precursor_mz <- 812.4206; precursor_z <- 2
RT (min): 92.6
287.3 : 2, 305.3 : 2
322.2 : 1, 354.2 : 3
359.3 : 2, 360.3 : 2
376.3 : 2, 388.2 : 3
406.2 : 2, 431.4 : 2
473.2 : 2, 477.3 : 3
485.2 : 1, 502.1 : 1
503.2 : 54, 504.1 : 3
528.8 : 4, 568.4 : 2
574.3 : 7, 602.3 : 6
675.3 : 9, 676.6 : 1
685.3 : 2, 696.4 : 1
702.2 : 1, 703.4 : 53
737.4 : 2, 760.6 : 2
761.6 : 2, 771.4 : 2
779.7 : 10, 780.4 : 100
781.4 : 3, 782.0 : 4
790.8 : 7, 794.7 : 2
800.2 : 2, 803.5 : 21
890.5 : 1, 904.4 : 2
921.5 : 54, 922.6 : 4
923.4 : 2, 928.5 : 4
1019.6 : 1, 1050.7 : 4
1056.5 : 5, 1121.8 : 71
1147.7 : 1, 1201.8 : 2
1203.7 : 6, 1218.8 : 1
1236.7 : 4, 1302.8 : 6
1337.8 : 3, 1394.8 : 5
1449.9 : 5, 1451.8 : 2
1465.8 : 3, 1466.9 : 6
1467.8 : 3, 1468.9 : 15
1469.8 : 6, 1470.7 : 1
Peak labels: 568.4 (y4); 696.4 (y5 +Q); 921.5 (y7 +PQ); 1050.7 (y8 +E); 1121.8 (y9 +A); 1236.7 (y10 +D); 1337.8 (y11 +T); 287.3 (b1 +(+229.16)-G); 388.2 (b2 +T); 503.2 (b3 +D); 574.3 (b4 +A); 703.4 (b5 +E); 928.5 (b7 +PQ); 1056.5 (b8 +Q); 1203.7 (b9 +F); 1302.8 (b10 +V); 1449.9 (b11 +F); 675.3 (a5); 803.5 (precursor-H2O++); 504.1 (b3 M+1); 922.6 (y7 M+1)
Candidates, best first:
1. (+229.16)-GTDAEPQQFVFR (prob. 0.99)
Mods: a TMT 6/10/11-plex tag on the N-terminus | Molecular formula: C70[13C]4H111N18[15N]O22 | Monoisotopic mass: 1622.8256 Da | Error: +0.7 ppm | Share of listed intensity explained: 59% | Observed mass: 1622.827 Da | Order not shown by the fragments: P6-Q7

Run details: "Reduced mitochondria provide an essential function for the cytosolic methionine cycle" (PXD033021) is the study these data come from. The sample material stems from Paratrimastix pyriformis. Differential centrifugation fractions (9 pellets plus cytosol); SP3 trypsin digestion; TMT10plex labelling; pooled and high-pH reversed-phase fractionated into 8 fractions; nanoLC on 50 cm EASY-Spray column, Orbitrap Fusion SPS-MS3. The sample: material: cells; tmt channels: differential centrifugation subcellular fractions (LOPIT). Digested with trypsin. Mass spectrometer Orbitrap Fusion, fragmentation CID. Fragment masses are of low resolution, good to about 0.5 m/z.